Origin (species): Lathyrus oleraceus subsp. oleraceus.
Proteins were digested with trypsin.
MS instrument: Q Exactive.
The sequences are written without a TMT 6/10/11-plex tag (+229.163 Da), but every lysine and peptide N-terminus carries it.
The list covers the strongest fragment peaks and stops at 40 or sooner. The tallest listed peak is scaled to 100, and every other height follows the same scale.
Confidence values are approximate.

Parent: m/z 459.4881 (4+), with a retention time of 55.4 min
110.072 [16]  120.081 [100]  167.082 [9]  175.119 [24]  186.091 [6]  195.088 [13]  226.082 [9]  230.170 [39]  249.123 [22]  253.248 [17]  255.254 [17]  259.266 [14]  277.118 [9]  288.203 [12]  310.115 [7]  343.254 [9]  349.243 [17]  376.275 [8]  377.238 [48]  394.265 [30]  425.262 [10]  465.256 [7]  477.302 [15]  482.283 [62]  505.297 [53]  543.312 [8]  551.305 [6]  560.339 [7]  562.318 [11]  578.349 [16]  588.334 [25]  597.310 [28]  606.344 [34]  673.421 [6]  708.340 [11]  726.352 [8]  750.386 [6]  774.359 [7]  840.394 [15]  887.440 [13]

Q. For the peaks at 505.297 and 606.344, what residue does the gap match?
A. The gap equals 101.047 and corresponds to threonine (T), which has a residue mass of 101.048.

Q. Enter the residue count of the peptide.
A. The peptide is 13 residues long.

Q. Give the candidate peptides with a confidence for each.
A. FQTLFENEN(+0.98)GHIR [0.99]

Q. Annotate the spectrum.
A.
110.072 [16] [immonium H]  120.081 [100] [immonium F]  167.082 [9] [?]  175.119 [24] [y1]  186.091 [6] [?]  195.088 [13] [int(GH)]  226.082 [9] [?]  230.170 [39] [tag ion]  249.123 [22] [int(FE-CO)]  253.248 [17] [?]  255.254 [17] [?]  259.266 [14] [?]  277.118 [9] [int(FE)]  288.203 [12] [y2]  310.115 [7] [int(N(+0.98)GH)]  343.254 [9] [?]  349.243 [17] [a1]  376.275 [8] [?]  377.238 [48] [b1]  394.265 [30] [?]  425.262 [10] [y3]  465.256 [7] [y4-NH3]  477.302 [15] [a2]  482.283 [62] [y4]  505.297 [53] [b2]  543.312 [8] [?]  551.305 [6] [?]  560.339 [7] [?]  562.318 [11] [?]  578.349 [16] [a3]  588.334 [25] [b3-H2O]  597.310 [28] [y5]  606.344 [34] [b3]  673.421 [6] [?]  708.340 [11] [y6-H2O]  726.352 [8] [y6]  750.386 [6] [?]  774.359 [7] [?]  840.394 [15] [y7]  887.440 [13] [?]

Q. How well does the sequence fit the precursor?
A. Theoretical m/z = 459.4876, thus error = +1.1 ppm.

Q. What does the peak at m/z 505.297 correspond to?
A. m/z 505.297 is identified as b2, representing the first 2 residues (FQ), charge 1+.

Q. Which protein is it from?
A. Vicilin (P13918, Pisum sativum), residues 43 to 55; number of other genes with the same peptide: 9.

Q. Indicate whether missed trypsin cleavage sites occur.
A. The peptide contains none.